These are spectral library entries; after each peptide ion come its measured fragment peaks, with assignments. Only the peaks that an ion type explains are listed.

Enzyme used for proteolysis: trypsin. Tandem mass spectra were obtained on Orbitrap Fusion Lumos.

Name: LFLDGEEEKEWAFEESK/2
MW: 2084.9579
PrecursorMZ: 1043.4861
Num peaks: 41
120.0807 50 Imm-F
129.1021 24 y1-H2O
130.0860 9 y1-NH3
147.1127 14 y1
159.0912 5 Imm-W
187.0710 6 internal GE
216.1338 9 y2-H2O
229.1192 5 internal LD
233.1645 100 a2
234.1446 46 y2
259.0923 9 internal EE
261.1593 73 b2
277.1177 8 internal FE
286.1388 8 internal LDG
316.1138 5 internal GEE
345.1761 29 y3-H2O
363.1868 18 y3
376.1873 9 internal FLD
415.1813 8 internal LDGE
431.1392 8 internal DGEE
433.2103 5 internal FLDG
474.2182 13 y4-H2O
492.2281 23 y4
516.2281 9 internal EEEK
639.2970 35 y5
710.3345 36 y6
856.8649 7 y14 2+
896.4131 39 y7
1007.4445 7 y8-H2O
1025.4558 29 y8
1153.5493 22 y9
1172.5378 6 b10-H2O
1190.5535 13 b10
1282.5925 17 y10
1411.6377 14 y11
1447.6711 5 b12
1579.6971 5 y13-H2O
1597.7067 9 y13
1712.7269 9 y14
1825.8033 23 y15
1972.8837 10 y16
Conf.: 0.99

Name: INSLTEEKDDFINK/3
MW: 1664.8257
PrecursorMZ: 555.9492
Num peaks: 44
120.0806 7 Imm-F
129.1020 37 y1-H2O
130.0862 10 y1-NH3
147.1126 19 y1
173.1282 24 internal SL-CO
174.0872 7 internal NS-CO
183.1125 20 internal SL-H2O
200.1391 8 a2
201.1229 9 internal SL
202.0818 15 internal NS
203.1026 6 internal TE-CO
211.1074 16 b2-NH3
228.1339 22 b2
231.0968 9 internal TE
243.1449 5 y2-H2O
244.1282 16 y2-NH3
261.1552 58 y2
297.1551 14 b3-H2O
298.1361 5 b3-NH3
302.1706 4 internal SLT
315.1654 18 b3
360.1397 6 internal TEE
374.2394 10 y3
378.1290 5 internal DDF
491.2131 4 internal DDFI
521.3076 20 y4
619.3082 9 y5-NH3
636.3356 14 y5
751.3602 25 y6
767.8721 8 y13-H2O 2+
879.4546 25 y7
990.4863 12 y8-H2O
1008.4971 32 y8
1119.5238 21 y9-H2O
1137.5404 27 y9
1220.5713 9 y10-H2O
1238.5872 100 y10
1292.6010 5 b11
1293.5931 5 b11 13C
1351.6700 24 y11
1420.6898 13 y12-H2O
1438.7028 62 y12
1535.7227 47 y13-NH3
1552.7458 62 y13
Conf.: 0.99

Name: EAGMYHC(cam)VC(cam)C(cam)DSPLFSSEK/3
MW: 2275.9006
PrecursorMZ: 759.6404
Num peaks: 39
102.0548 8 a1
110.0711 10 Imm-H
120.0806 8 Imm-F
129.1018 9 y1-H2O
130.0857 6 y1-NH3
133.0426 35 Imm-C(cam)
136.0754 32 Imm-Y
147.1125 11 y1
173.0917 23 a2
183.0761 15 b2-H2O
183.1492 10 internal PL-CO
201.0863 7 b2
211.1435 11 internal PL
258.1076 6 b3
258.1442 8 y2-H2O
276.0661 7 internal C(cam)D
298.0957 6 internal HC(cam)
301.1298 9 internal YH
321.0683 5 internal C(cam)C(cam)
345.0844 7 internal C(cam)DS-H2O
363.0979 6 internal C(cam)DS
363.1850 20 y3
371.1394 7 b4-H2O
436.0927 11 internal C(cam)C(cam)D
445.2419 5 internal SPLF
450.2184 33 y4
461.1607 7 internal YHC(cam)
597.2869 50 y5
671.2596 16 b6-H2O
710.3691 20 y6
807.4242 100 y7
831.2880 46 b7-H2O
894.4563 32 y8
930.3586 41 b8-H2O
948.3697 10 b8
1009.4806 23 y9
1090.3832 14 b9-H2O
1169.5085 17 y10
1725.7013 8 y14
Conf.: 0.99

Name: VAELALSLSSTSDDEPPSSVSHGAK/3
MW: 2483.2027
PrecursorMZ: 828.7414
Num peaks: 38
102.0550 2 Imm-E
143.1176 12 a2
171.1124 19 b2
185.1284 4 internal LA
201.0870 6 internal AE
201.1223 4 y2-NH3
215.1389 3 internal EL-CO
243.1330 4 internal EL
270.1436 2 internal SLS-H2O
272.1606 4 a3
275.1704 6 y3
288.1562 2 internal SLS
296.1595 2 internal AEL-H2O
300.1549 17 b3
314.1703 11 internal AEL
318.0928 2 internal SDD
371.1916 3 internal PSSV
412.2335 10 y4
499.2604 13 y5
598.3290 3 y6
666.3844 4 b7-H2O
685.3646 5 y7
772.3911 6 y8
869.4457 28 y9
948.4904 3 y10-H2O
966.4998 100 y10
1077.5288 4 y11-H2O
1095.5337 6 y11
1210.5695 7 y12
1325.5975 5 y13
1412.6289 5 y14
1513.6859 2 y15
1600.7147 2 y16
1687.7544 2 y17
1800.8311 2 y18
1887.8518 3 y19
2000.9276 2 y20
2071.9619 2 y21
Conf.: 0.99

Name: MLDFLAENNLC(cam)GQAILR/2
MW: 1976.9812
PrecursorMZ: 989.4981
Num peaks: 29
104.0525 14 Imm-M
120.0805 17 Imm-F
175.1187 33 y1
217.1363 35 a2
229.1166 5 internal LD
233.1647 6 internal FL-CO
235.1074 12 internal DF-CO
245.1313 16 b2
261.1592 11 internal FL
263.1021 25 internal DF
288.2024 18 y2
332.1976 5 internal FLA
360.1579 100 b3
376.1859 42 internal LDF
401.2866 10 y3
417.1549 5 internal C(cam)GQA
447.2244 14 internal DFLA
472.3233 16 y4
479.2309 15 a4
507.2294 15 b4
620.3141 5 b5
657.4036 39 y6
817.4326 25 y7
930.5187 15 y8
1044.5645 39 y9
1158.6003 85 y10
1287.6401 83 y11
1341.6545 27 y12-NH3
1358.6824 99 y12
Conf.: 0.99